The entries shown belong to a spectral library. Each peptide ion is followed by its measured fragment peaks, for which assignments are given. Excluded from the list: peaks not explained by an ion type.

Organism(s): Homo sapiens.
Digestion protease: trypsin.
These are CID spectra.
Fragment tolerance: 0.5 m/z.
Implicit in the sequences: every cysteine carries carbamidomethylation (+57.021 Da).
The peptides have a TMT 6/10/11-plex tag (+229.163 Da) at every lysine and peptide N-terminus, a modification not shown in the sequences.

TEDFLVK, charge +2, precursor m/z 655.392
376.35[764] <y1+>
377.35[179] <y1+ isotope>
460.35[172] <b2+>
475.33[235] <y2+>
490.43[188] <y6++>
575.36[978] <b3+>
576.29[180] <b3+ isotope>
588.42[238] <y3+>
646.17[834] <parent-H2O++>
722.36[194] <b4+>
735.54[1000] <y4+>
736.52[289] <y4+ isotope>
835.57[302] <b5+>
836.42[116] <b5+ isotope>
850.57[251] <y5+>
934.52[448] <b6+>
935.53[138] <b6+ isotope>
979.63[102] <y6+>
Confidence in the match: 99%

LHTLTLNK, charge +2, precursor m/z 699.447
315.37[153] <a1+>
343.33[443] <b1+>
376.39[190] <y1+>
452.36[103] <a2+>
473.35[78] <y2-NH3+>
480.32[285] <b2+>
481.32[35] <b2+ isotope>
490.41[348] <y2+>
491.32[39] <y2+ isotope>
519.44[233] <y7-H2O++>
528.43[157] <y7++>
553.39[29] <a3+>
563.44[55] <b3-H2O+>
581.43[240] <b3+>
582.36[39] <b3+ isotope>
603.39[290] <y3+>
604.53[79] <y3+ isotope>
676.48[268] <b4-H2O+>
686.46[25] <y4-H2O+>
690.39[634] <parent-H2O++>
704.45[224] <y4+>
705.48[59] <y4+ isotope>
777.45[137] <b5-H2O+>
778.46[52] <b5-H2O+ isotope>
795.54[166] <b5+>
796.51[35] <b5+ isotope>
817.52[559] <y5+>
818.59[137] <y5+ isotope>
890.64[128] <b6-H2O+>
891.74[41] <b6-H2O+ isotope>
900.58[45] <y6-H2O+>
908.63[146] <b6+>
909.54[30] <b6+ isotope>
918.56[779] <y6+>
919.67[239] <y6+ isotope>
1022.64[135] <b7+>
1037.65[123] <y7-H2O+>
1055.67[1000] <y7+>
1056.66[340] <y7+ isotope>
Confidence in the match: 99%